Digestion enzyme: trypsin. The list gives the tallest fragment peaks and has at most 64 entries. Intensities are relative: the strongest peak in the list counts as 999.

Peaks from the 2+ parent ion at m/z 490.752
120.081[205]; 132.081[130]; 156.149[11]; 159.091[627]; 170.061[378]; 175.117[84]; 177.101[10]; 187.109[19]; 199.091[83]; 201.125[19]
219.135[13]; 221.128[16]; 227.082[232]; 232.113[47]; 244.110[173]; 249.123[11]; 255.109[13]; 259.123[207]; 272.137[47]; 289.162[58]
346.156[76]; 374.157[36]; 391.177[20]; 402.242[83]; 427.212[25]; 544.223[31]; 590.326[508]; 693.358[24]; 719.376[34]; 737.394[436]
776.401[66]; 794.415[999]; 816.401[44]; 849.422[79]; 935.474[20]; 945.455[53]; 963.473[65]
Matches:
- WGFTSLNR (prob. 99%)
Modifications: none; Intensity explained: 67%; Cleavages seen: 6 of 7; Neutral mass: 979.489 Da; Order taken from the database: T4-S5
Identified fragments: y7 (794.415), Imm-W (159.091), y5 (590.326), y6 (737.394), Imm-F (120.081), b2 (244.110), y1 (175.117), y3 (402.242), y7-H2O (776.401), y2 (289.162), y2-NH3 (272.137), b3 (391.177), SL internal (201.125), FT-CO internal (221.128), FT internal (249.123)